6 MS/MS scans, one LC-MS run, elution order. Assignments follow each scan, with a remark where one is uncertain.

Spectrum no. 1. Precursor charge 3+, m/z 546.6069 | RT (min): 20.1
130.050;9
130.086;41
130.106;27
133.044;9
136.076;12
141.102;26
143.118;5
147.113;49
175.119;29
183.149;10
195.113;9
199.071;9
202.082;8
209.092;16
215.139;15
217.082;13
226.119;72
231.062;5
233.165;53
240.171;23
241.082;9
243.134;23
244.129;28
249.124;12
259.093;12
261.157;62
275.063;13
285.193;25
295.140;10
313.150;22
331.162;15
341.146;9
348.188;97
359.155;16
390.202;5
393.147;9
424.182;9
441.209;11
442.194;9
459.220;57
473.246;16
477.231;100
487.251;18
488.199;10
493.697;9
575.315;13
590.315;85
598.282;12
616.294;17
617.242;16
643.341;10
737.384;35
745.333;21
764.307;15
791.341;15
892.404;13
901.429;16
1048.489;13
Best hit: (cam)-VKKDDEEFIESNK (likely); or VK(cam)KDDEEFIESNK (long shot)
The fragments leave the site open.
Precursor neutral mass: 1636.799 Da
Annotation, taking the likeliest candidate: 477.231 y4; 348.188 y3; 590.315 y5; 261.157 y2; 459.220 y4-18; 147.113 y1; 130.086 y1-17; 737.384 y6; 244.129 y2-17; 285.193 b2; 243.134 internal-IE; 487.251 internal-KKDD; 901.429 b7; 359.155 internal-KDD; 331.162 y3-17; 215.139 internal-IE-28; 217.082 internal-ES; 1048.489 b8; 259.093 internal-EE; 488.199 internal-KDDE; 643.341 b5; 241.082 internal-EE-18; 199.071 internal-ES-18; 202.082 internal-SN; 231.062 internal-DD; 390.202 internal-EFI

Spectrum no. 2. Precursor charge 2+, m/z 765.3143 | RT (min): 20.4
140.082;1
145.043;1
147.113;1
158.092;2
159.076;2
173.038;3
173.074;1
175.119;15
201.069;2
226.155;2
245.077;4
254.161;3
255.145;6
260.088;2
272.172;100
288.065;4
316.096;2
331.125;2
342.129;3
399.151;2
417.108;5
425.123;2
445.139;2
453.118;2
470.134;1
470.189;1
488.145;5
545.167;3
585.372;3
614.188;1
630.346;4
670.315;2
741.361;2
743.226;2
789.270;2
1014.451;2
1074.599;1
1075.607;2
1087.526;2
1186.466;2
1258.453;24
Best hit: M(ox)AD(-h2o)EAGSEAGPEDPR (likely); or M(ox)ADE(-h2o)AGSEAGPEDPR (long shot)
The fragments leave the site open.
Precursor neutral mass: 1528.614 Da
Annotation, taking the likeliest candidate: 272.172 y2; 1258.453 b13; 175.119 y1; 255.145 y2-17; 245.077 internal-ED; 342.129 internal-PED; 254.161 y2-18; 316.096 b3; 670.315 y6; 399.151 internal-GPED; 445.139 b4; 789.270 b8; 158.092 y1-17; 1014.451 y10; 201.069 b2-18

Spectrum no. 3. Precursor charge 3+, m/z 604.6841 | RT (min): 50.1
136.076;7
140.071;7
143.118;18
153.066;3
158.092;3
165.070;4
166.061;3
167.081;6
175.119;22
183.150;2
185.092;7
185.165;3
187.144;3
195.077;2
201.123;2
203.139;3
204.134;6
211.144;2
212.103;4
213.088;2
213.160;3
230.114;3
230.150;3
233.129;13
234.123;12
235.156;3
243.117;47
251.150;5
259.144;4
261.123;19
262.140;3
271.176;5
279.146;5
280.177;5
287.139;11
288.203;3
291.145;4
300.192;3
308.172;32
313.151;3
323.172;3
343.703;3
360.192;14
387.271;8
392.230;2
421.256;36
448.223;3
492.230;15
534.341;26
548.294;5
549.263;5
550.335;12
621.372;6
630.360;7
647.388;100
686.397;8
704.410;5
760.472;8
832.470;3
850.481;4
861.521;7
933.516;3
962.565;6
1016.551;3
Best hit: (cam)-IHLISTQTTIPYVLR (likely); or IH(cam)LISTQTTIPYVLR (long shot)
The fragments leave the site open.
Precursor neutral mass: 1811.030 Da
Annotation, taking the likeliest candidate: 647.388 y5; 421.256 b3; 308.172 b2; 534.341 b4; 175.119 y1; 261.123 internal-PY; 143.118 a1; 360.192 internal-PYV; 233.129 internal-PY-28; 550.335 y4; 760.472 y6; 387.271 y3; 136.076 Imm-Y; 861.521 y7; 630.360 y5-17; 621.372 b5; 962.565 y8; 280.177 a2; 251.150 internal-HL; 271.176 y2-17; 704.410 b6-18; 212.103 internal-TQ-18; 850.481 b7; 158.092 y1-17; 832.470 b7-18; 288.203 y2; 185.165 internal-VL-28; 933.516 b8-18; 213.160 internal-VL; 230.114 internal-TQ; 211.144 internal-IP; 183.150 internal-IP-28; 201.123 internal-IS

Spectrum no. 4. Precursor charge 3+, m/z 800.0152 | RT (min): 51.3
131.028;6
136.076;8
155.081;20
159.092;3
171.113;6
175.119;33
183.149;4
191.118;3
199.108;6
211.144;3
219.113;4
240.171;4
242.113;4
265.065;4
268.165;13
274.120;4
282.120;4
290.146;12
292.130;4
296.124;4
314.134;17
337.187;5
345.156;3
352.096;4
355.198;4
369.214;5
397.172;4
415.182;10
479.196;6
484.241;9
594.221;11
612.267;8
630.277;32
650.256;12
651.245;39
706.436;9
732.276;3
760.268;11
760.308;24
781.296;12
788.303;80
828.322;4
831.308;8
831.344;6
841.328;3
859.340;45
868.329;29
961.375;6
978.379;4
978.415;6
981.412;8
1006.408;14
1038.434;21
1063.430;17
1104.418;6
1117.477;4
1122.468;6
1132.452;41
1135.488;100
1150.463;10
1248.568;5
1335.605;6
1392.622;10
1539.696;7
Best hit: M(ox)YSVN(-nh3)GHAFGSLPGLSMC(cam)AEDR (likely)
Precursor neutral mass: 2397.024 Da
Annotation: 1135.488 y10; 788.303 b7; 859.340 b8; 1132.452 b11-18; 651.245 b6; 175.119 y1; 868.329 y7; 760.308 a7; 1038.434 y9; 155.081 internal-PG; 1063.430 b10; 1006.408 b9; 268.165 internal-LPG; 650.256 y5; 290.146 y2; 781.296 y6; 594.221 b5; 1392.622 y13; 1150.463 b11; 981.412 y8; 136.076 Imm-Y; 1539.696 y14; 978.415 a9; 831.344 a8; 1122.468 a11; 171.113 internal-GL; 479.196 b4-18; 1335.605 y12; 1248.568 y11; 219.113 internal-AF; 355.198 internal-GSLP; 274.120 internal-FGS-18; 1117.477 y10-18; 183.149 internal-LP-28; 292.130 internal-FGS; 841.328 b8-18; 191.118 internal-AF-28; 211.144 internal-LP

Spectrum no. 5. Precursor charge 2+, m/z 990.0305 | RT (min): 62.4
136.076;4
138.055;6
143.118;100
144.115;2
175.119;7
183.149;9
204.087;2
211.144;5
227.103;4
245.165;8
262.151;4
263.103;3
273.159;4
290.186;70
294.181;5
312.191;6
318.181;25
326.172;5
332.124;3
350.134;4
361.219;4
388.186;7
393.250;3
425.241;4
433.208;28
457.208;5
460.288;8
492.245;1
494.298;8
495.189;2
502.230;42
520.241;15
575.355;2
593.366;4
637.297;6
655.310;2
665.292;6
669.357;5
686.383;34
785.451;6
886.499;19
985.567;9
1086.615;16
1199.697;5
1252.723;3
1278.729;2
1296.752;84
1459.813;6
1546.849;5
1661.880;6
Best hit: (cam)-LFDSYPITVTVPEVVSR (likely)
Precursor neutral mass: 1978.046 Da
Annotation: 143.118 a1; 1296.752 y12; 290.186 a2; 502.230 b4-18; 686.383 y6; 433.208 b3; 318.181 b2; 886.499 y8; 1086.615 y10; 520.241 b4; 985.567 y9; 183.149 internal-PI-28; 460.288 y4; 175.119 y1; 785.451 y7; 665.292 b5-18; 312.191 internal-PIT; 1661.880 y15; 1459.813 y13; 211.144 internal-PI; 326.172 internal-VPE; 1546.849 y14; 294.181 internal-PIT-18; 669.357 y6-17; 1199.697 y11; 361.219 y3; 425.241 internal-VPEV; 262.151 y2; 136.076 Imm-Y; 350.134 internal-FDS; 227.103 internal-PE; 263.103 internal-FD; 332.124 internal-FDS-18; 492.245 a4

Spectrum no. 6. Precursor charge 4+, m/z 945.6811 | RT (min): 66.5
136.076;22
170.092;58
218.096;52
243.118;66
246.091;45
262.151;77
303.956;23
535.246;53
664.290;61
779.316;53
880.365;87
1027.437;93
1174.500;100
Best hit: NMGEFC(cam)GTQRPTDLDISGNAVDLLFFTDESGESR selected as M+1 (toss-up)
Precursor neutral mass: 3778.695 Da (M+1 peak)
Annotation: 1174.500 y10; 1027.437 y9; 880.365 y8; 262.151 y2; 664.290 y6; 779.316 y7; 535.246 y5; 218.096 a2; 246.091 b2

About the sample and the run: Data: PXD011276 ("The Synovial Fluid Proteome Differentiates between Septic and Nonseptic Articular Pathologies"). The sample was taken from Equus caballus. The study profiles the equine synovial fluid proteome to find protein markers that separate septic from non-septic joint disease, and osteoarthritis from osteochondrosis. Synovial fluid from clinically diagnosed horses and from healthy abattoir joints was compared by label-free quantitative proteomics. The runs here cover the healthy, osteoarthritis and osteochondrosis groups. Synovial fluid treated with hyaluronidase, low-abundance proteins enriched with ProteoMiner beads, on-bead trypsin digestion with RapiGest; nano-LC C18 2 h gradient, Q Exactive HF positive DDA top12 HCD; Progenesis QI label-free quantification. Conditions of this sample: material: synovial fluid; health: osteochondrosis; extract: ProteoMiner low-abundance protein enrichment, on-bead tryptic digest. The digest was prepared with trypsin.